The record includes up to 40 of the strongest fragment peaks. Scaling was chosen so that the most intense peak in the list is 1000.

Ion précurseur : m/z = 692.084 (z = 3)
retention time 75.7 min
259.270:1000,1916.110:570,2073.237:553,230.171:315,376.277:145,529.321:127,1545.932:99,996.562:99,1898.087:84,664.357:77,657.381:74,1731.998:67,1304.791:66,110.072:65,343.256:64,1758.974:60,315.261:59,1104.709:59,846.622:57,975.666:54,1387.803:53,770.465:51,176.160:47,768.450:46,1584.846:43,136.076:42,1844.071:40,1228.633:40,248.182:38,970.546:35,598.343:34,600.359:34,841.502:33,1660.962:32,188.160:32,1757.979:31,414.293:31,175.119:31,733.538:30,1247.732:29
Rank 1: (tmt)-LADAGLAEEELK(tmt)K(tmt)
Estimated probability: 99%
Calculated mass: 2073.2290 Da
Explained intensity: 33%
Organism: Bacillus subtilis
Peak labels: 230.171 is cleaved tag, 315.261 is a1, 343.256 is b1, 376.277 is y1, 414.293 is b2, 529.321 is b3, 600.359 is b4, 657.381 is b5, 733.538 is y2, 770.465 is b6, 841.502 is b7, 846.622 is y3, 970.546 is b8, 975.666 is y4, 1104.709 is y5, 1228.633 is b10, 1304.791 is y7, 1545.932 is y10, 1660.962 is y11, 1731.998 is y12

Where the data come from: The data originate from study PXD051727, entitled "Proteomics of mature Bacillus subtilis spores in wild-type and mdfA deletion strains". Sample from Bacillus subtilis PY79. Sample details: strain: PY79; material: mature spores; extract: high pH reversed-phase peptide fraction; fraction: 3. The digest was prepared with trypsin. Data acquired on Orbitrap Fusion.